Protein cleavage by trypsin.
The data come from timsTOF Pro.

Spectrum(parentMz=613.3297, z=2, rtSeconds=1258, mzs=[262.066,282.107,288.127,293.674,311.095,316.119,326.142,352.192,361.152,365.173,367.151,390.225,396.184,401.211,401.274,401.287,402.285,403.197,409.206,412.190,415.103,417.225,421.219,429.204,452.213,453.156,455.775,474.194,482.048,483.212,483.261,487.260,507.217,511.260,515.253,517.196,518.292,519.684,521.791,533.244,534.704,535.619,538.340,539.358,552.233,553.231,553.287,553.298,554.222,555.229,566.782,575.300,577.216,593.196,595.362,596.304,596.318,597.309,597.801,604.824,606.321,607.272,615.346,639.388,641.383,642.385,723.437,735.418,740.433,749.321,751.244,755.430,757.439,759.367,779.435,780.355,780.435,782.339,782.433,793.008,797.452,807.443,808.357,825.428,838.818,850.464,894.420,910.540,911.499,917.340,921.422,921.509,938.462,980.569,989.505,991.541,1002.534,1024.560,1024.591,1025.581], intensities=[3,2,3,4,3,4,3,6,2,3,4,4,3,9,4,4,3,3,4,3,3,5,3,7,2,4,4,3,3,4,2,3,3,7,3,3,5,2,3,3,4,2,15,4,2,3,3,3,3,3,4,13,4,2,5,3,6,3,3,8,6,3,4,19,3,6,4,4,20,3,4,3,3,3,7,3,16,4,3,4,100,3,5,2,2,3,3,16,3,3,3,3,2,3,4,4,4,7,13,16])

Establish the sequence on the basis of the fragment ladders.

The 2+ precursor ion, m/z 613.3297, has neutral mass 1224.645 Da.

For the y series, read from the C-terminus and start from water plus a proton (19.018):
y(n) 401.287: +382.269 = a gap that this step does not resolve
y(n) 538.340: +137.053 = H
y(n) 639.388: +101.048 = T
y(n) 740.433: +101.045 = T
y(n) 797.452: +57.019 = G
y(n) 910.540: +113.088 = L/I
y(n) 1024.591: +114.051 = N
Final y -> MH+: 201.06 = a gap that could be N + S

Start at 1.007 (a proton) and follow the b series from the N-terminus:
b(n) 316.119: +315.112 = a gap that could be E + W
b(n) 429.204: +113.085 = L/I
b(n) 938.462: +509.258 = a gap that this step does not resolve
Gap from the last b ion to MH+ - H2O: 269.18 = a gap that could be L/I + R

b 938.462 plus y 401.287 differs from the neutral mass plus two protons by 113.09 = L/I

These singly charged ions give only part of the sequence: {201.06}NLGTTHL{269.18}. L is written for L/I.

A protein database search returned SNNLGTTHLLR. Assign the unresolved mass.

201.06 Da is SN, whose residues add up to 201.075.
269.18 Da is LR, whose residues add up to 269.185.
The whole peptide comes to 1224.657 Da, against 1224.645 measured.

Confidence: 99%
Fragment assignments:
a3: 288.127
b3: 316.119
internal THL: 352.192
y7-H2O^2+: 390.225
a4: 401.211
y3: 401.287
b4: 429.204
y8^2+: 455.775
y4: 538.340
parent-NH3^2+: 604.824
y5: 639.388
y6: 740.433
y7-H2O: 779.435
y7-NH3: 780.435
y7: 797.452
b8-NH3: 808.357
y8: 910.540
b9-NH3: 921.422
b9: 938.462
y9: 1024.591